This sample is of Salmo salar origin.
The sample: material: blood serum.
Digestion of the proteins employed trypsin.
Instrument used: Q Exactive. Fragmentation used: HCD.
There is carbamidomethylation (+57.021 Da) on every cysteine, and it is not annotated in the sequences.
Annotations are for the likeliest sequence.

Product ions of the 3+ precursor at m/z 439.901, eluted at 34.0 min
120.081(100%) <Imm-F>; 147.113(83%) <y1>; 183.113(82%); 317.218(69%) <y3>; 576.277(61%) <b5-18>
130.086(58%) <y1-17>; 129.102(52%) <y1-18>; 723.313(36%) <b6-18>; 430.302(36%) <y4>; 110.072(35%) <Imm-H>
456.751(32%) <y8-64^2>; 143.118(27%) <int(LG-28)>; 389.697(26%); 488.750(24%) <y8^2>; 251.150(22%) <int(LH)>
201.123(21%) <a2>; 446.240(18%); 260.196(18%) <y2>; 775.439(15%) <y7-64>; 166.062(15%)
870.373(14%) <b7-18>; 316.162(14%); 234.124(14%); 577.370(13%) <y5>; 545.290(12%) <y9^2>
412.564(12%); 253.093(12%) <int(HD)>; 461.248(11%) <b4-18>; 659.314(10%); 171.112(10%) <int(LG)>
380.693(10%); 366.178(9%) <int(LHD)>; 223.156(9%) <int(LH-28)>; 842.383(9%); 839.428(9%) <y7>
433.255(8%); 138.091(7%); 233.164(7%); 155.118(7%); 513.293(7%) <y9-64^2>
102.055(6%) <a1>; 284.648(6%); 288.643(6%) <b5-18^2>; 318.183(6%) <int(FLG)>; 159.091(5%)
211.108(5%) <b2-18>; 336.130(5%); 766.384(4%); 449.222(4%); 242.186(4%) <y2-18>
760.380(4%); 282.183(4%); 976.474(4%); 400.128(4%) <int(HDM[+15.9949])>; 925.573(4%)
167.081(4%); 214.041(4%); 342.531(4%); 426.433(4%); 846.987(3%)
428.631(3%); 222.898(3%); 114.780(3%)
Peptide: EVLHDM[+15.9949]FLGLK (confident)
Elemental formula: C60H96N14O17S; Backbone bonds with an ion: 8 of 10; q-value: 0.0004; Precursor neutral mass: 1316.681 Da